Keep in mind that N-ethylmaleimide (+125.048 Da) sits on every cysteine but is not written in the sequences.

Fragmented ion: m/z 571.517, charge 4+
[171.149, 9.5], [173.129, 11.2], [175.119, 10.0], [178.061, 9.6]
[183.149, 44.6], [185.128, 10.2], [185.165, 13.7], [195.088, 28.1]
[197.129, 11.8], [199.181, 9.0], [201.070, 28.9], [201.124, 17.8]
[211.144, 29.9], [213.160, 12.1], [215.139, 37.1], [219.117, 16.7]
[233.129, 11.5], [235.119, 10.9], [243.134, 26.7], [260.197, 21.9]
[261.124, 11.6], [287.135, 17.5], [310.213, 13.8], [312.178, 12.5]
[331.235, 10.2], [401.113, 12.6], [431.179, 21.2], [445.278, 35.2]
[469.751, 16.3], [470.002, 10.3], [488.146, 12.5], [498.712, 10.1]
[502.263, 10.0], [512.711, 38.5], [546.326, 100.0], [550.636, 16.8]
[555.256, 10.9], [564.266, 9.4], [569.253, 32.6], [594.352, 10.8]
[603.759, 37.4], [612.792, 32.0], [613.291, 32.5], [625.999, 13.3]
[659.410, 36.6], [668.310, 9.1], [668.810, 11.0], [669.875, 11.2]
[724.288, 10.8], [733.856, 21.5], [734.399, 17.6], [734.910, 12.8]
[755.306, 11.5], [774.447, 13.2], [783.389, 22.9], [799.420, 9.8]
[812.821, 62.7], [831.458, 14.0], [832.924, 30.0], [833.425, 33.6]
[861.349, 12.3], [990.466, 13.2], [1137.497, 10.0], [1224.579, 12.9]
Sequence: GHDDLADHYLSCGDLTNALK
Probability correct: 99%
Formula: C97H147N27O35S
Explained intensity: 41%
Backbone bonds with an ion: 12 of 19
Measured neutral mass: 2282.039 Da
Residues whose order the peaks leave open: G1-H2, D3-D7, S11-C12, L19-K20
What each peak is:
[171.149, 9.5] [?], [173.129, 11.2] [?], [175.119, 10.0] [?], [178.061, 9.6] [?]
[183.149, 44.6] [?], [185.128, 10.2] [?], [185.165, 13.7] [?], [195.088, 28.1] [b2]
[197.129, 11.8] [?], [199.181, 9.0] [?], [201.070, 28.9] [?], [201.124, 17.8] [?]
[211.144, 29.9] [?], [213.160, 12.1] [?], [215.139, 37.1] [?], [219.117, 16.7] [?]
[233.129, 11.5] [?], [235.119, 10.9] [?], [243.134, 26.7] [?], [260.197, 21.9] [y2]
[261.124, 11.6] [?], [287.135, 17.5] [internal TNA], [310.213, 13.8] [?], [312.178, 12.5] [?]
[331.235, 10.2] [y3], [401.113, 12.6] [internal CGD], [431.179, 21.2] [b8(2+)], [445.278, 35.2] [y4]
[469.751, 16.3] [?], [470.002, 10.3] [?], [488.146, 12.5] [internal SCGD], [498.712, 10.1] [?]
[502.263, 10.0] [?], [512.711, 38.5] [b9(2+)], [546.326, 100.0] [y5], [550.636, 16.8] [?]
[555.256, 10.9] [?], [564.266, 9.4] [?], [569.253, 32.6] [b10(2+)], [594.352, 10.8] [?]
[603.759, 37.4] [b11-18(2+)], [612.792, 32.0] [?], [613.291, 32.5] [?], [625.999, 13.3] [?]
[659.410, 36.6] [y6], [668.310, 9.1] [?], [668.810, 11.0] [?], [669.875, 11.2] [?]
[724.288, 10.8] [b7], [733.856, 21.5] [?], [734.399, 17.6] [?], [734.910, 12.8] [?]
[755.306, 11.5] [b13(2+)], [774.447, 13.2] [?], [783.389, 22.9] [?], [799.420, 9.8] [?]
[812.821, 62.7] [b14(2+)], [831.458, 14.0] [y8], [832.924, 30.0] [?], [833.425, 33.6] [?]
[861.349, 12.3] [b8], [990.466, 13.2] [?], [1137.497, 10.0] [b10], [1224.579, 12.9] [?]

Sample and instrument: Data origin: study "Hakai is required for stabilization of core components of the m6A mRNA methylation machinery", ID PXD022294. Organism: Drosophila melanogaster. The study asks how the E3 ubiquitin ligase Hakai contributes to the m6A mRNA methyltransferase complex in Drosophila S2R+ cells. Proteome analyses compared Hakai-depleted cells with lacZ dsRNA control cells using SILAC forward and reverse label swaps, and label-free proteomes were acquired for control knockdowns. Sample details: strain: S2R+; material: cells; silac mix: Hakai knockdown (heavy) vs lacZ control knockdown (light), forward. Proteins were proteolysed with trypsin. The instrument in this experiment was Q Exactive Plus; ions were fragmented by HCD.